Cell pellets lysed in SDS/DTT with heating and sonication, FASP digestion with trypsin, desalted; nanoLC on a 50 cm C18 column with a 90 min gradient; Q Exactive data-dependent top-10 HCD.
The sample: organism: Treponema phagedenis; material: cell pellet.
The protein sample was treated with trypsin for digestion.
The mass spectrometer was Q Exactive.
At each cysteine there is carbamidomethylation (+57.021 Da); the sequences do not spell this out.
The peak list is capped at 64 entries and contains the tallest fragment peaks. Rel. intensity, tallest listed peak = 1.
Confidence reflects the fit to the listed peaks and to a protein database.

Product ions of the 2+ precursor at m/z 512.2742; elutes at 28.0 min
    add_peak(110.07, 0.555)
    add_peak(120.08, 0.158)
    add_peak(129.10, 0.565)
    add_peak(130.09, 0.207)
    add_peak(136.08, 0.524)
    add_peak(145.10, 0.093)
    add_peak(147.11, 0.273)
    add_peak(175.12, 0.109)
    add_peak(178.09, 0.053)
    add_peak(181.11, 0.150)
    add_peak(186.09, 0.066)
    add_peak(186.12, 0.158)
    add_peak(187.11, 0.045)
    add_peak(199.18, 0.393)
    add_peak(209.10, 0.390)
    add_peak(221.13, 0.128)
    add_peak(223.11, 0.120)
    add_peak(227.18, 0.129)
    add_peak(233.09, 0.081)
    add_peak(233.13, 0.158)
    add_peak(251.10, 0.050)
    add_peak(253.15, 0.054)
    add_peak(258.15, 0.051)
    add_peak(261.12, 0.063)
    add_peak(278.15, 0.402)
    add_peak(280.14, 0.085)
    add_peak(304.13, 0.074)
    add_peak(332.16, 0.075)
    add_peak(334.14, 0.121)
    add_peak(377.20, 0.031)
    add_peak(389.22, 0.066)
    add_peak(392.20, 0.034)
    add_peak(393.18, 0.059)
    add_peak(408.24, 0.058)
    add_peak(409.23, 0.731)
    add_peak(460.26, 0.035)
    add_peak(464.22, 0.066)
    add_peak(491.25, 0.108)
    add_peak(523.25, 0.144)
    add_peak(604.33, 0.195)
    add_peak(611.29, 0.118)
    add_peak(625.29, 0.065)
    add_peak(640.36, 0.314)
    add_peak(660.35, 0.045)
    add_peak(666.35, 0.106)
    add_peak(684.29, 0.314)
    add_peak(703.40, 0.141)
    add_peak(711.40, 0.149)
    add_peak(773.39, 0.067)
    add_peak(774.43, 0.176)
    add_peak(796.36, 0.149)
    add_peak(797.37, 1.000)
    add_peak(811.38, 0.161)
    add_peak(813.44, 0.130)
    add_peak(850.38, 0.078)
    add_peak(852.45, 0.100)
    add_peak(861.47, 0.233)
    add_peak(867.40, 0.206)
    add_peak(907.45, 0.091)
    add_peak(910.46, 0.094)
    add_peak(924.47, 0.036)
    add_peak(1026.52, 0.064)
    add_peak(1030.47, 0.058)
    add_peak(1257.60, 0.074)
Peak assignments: 110.07 Imm-H, 175.12 y1+, 199.18 a2+, 227.18 b2+, 392.20 y3-NH3+, 409.23 y3+, 684.29 y5+, 797.37 y6+, 910.46 y7+
Peptide matches: {"IILCDPHR": "99%"}
Modified residues: only the fixed ones | Elemental formula: C44H74N14O12S | Theoretical neutral mass: 1022.5331 Da | Protein match: UDP-N-acetylglucosamine 1-carboxyvinyltransferase (murA, A0A0B7GSU2) | Residues: 352-359